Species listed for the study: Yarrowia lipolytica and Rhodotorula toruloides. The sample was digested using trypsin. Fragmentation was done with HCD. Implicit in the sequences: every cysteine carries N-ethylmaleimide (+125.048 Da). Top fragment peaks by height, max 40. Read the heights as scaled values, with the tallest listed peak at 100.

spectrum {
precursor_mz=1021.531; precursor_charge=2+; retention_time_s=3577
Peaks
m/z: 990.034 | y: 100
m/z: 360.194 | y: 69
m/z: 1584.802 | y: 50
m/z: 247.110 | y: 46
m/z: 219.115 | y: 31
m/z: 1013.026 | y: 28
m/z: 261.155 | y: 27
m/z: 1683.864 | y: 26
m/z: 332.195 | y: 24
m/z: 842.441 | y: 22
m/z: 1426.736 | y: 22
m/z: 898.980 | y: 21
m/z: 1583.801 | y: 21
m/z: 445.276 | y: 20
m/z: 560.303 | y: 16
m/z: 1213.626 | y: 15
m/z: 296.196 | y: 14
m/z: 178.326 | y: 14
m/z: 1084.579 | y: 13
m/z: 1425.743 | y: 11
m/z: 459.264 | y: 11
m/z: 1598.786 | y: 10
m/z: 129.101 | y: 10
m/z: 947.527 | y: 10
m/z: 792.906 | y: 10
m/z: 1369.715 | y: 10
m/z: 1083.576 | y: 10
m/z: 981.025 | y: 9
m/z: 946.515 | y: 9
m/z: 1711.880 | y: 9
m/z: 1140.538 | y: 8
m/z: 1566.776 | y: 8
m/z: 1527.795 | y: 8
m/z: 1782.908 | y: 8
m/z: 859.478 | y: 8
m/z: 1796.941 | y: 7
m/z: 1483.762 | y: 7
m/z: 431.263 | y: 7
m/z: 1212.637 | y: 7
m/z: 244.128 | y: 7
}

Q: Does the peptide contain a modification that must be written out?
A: Yes. Mods: oxidation on M1.

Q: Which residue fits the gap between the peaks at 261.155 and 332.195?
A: Gap: 71.040 | Match: alanine (A) | Residue mass: 71.037

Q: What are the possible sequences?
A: M(+15.99)VLVGTGGVEHSSLVDLANK (firm)

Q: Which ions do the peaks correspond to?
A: 129.101 y1-H2O | 219.115 a2 | 244.128 y2-NH3 | 247.110 b2 | 261.155 y2 | 296.196 b3-CH4SO | 332.195 y3 | 360.194 b3 | 445.276 y4 | 459.264 b4 | 560.303 y5 | 859.478 y8 | 946.515 y9 | 947.527 y9 13C | 1013.026 prec-NH3^2+ | 1083.576 y10 | 1084.579 y10 13C | 1212.637 y11 | 1425.743 y14 | 1566.776 y16-NH3 | 1583.801 y16

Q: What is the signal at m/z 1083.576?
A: The annotation at m/z 1083.576 is y10, which stands for the last 10 residues (HSSLVDLANK), charge 1+.

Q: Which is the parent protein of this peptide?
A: mitochondrial processing peptidase (RHTO0S_09e08020g, A0A061B5F7, Rhodotorula toruloides), residues 212 to 231; number of other genes with the same peptide: 2.

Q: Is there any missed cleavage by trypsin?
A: No, none.